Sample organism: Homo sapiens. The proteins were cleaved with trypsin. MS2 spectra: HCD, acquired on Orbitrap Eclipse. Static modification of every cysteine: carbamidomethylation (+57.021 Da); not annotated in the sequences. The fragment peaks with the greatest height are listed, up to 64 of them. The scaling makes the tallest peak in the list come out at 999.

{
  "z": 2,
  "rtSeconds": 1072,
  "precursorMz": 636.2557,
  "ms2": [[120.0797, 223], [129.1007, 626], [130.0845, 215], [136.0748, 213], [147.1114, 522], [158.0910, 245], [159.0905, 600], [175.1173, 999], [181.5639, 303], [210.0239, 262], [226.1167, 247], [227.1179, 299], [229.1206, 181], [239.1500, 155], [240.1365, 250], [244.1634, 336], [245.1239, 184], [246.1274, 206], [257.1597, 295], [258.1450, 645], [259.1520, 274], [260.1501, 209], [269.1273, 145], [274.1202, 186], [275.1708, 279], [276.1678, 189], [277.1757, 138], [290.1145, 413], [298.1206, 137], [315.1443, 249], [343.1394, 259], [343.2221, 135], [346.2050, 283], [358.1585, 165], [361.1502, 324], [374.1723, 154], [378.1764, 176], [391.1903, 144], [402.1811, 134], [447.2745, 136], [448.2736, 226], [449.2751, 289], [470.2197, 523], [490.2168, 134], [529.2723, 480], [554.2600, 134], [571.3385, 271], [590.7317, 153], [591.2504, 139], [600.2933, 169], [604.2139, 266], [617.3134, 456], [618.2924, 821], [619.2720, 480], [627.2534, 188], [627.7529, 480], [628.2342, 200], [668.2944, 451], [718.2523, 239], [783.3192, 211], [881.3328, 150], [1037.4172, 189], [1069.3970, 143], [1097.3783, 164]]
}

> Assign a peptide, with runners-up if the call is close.
GCDRDNYSER (confidence 99%)

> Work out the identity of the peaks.
  136.0748 imm Y
  158.0910 y1-NH3
  175.1173 y1
  374.1723 y3-NH3
  391.1903 y3
  470.2197 y7²⁺
  554.2600 y4
  604.2139 b5
  627.2534 precursor-H2O²⁺
  627.7529 precursor-NH3²⁺
  668.2944 y5
  718.2523 b6
  783.3192 y6
  881.3328 b7
  1037.4172 y8-NH3
  1069.3970 a9
  1097.3783 b9

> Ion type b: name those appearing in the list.
b5, b6, b7 and b9.

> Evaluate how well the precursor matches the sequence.
Computed m/z 636.2571, giving -2.2 ppm error.